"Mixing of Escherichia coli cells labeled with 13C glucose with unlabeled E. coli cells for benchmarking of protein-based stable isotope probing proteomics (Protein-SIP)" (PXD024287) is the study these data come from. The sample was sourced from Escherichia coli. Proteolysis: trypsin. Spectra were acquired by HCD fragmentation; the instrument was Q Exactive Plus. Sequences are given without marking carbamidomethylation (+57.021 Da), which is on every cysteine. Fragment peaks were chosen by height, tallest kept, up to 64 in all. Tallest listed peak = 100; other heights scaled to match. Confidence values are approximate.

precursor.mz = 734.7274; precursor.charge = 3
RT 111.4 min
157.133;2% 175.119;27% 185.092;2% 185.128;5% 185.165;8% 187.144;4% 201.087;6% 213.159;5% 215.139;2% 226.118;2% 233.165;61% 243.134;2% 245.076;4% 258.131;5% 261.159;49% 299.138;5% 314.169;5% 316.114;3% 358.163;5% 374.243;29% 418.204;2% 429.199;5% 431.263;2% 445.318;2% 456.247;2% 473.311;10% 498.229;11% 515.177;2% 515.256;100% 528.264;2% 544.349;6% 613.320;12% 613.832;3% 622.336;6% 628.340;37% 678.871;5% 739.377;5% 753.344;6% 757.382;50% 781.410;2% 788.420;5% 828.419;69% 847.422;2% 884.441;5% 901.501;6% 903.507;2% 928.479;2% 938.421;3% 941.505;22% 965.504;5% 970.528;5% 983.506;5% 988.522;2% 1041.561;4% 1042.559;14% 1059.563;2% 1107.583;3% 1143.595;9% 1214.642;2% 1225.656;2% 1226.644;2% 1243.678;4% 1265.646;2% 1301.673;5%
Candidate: FILVADELSATTLAELPQDR
Certainty: secure
Formula: C98H160N24O33; Mass error: +1.1 ppm; Intensity explained: 87%; Bonds covered: 16 of 19; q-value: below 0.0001; Protein: Phosphoenolpyruvate-dependent phosphotransferase system (ptsP, P37177); Protein's organism: Escherichia coli
Identified fragments:
175.119 → y(1)
418.204 → y(3)
515.256 → y(4)
258.131 → y(4)^2+
628.340 → y(5)
757.382 → y(6)
828.419 → y(7)
941.505 → y(8)
1042.559 → y(9)
1143.595 → y(10)
1214.642 → y(11)
1301.673 → y(12)
261.159 → b(2)
374.243 → b(3)
473.311 → b(4)
544.349 → b(5)
788.420 → b(7)
901.501 → b(8)
1059.563 → b(10)
498.229 → y(4)-NH3
739.377 → y(6)-H2O
970.528 → b(9)-H2O
1041.561 → b(10)-H2O
233.165 → a(2)
445.318 → a(4)
157.133 → int. LA-CO
185.128 → int. LA
185.165 → int. LV-CO
187.144 → int. TL-CO
201.087 → int. AE
213.159 → int. LV
215.139 → int. TL
226.118 → int. PQ
243.134 → int. EL
245.076 → int. DE
314.169 → int. LAE
316.114 → int. ADE
429.199 → int. ADEL